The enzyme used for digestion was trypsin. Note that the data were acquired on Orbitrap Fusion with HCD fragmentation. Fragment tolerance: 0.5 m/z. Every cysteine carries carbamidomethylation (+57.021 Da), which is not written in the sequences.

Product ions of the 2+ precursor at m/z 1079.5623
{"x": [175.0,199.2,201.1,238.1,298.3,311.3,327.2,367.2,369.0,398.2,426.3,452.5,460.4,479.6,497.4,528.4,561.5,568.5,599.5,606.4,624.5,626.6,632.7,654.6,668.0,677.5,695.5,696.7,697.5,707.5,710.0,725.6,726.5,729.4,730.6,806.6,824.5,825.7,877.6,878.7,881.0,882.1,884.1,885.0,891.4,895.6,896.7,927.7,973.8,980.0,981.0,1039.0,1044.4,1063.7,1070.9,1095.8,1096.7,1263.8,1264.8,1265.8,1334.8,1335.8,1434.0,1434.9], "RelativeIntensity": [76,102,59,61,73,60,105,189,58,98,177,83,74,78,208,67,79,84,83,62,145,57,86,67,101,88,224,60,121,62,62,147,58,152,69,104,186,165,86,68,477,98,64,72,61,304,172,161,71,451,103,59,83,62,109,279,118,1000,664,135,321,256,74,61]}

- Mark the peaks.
  - b2, 201.1
- b3, 298.3
- y4, 460.4
- y5, 561.5
- a7, 626.6
- y13(2+) or y6, 632.7
- b7, 654.6
- y14(2+), 668.0
- a8, 697.5
- b8-H2O, 707.5
- b8, 725.6
- b8 M+1, 726.5
- y7, 729.4
- b9-H2O, 806.6
- b9, 824.5
- b10-H2O, 877.6
- y19(2+), 881.0
- b10, 895.6
- b10 M+1, 896.7
- y9, 927.7
- y21(2+), 980.0
- y22(2+), 1044.4
- b12, 1063.7
- precursor-H2O(2+), 1070.9
- y11, 1095.8
- y11 M+1, 1096.7
- y13, 1263.8
- y13 M+1, 1264.8
- y14, 1334.8
- y14 M+1, 1335.8
- y15, 1434.0
- y15 M+1, 1434.9

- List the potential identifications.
  AEPTPASAVAPAPAPTPATGEVR (0.99)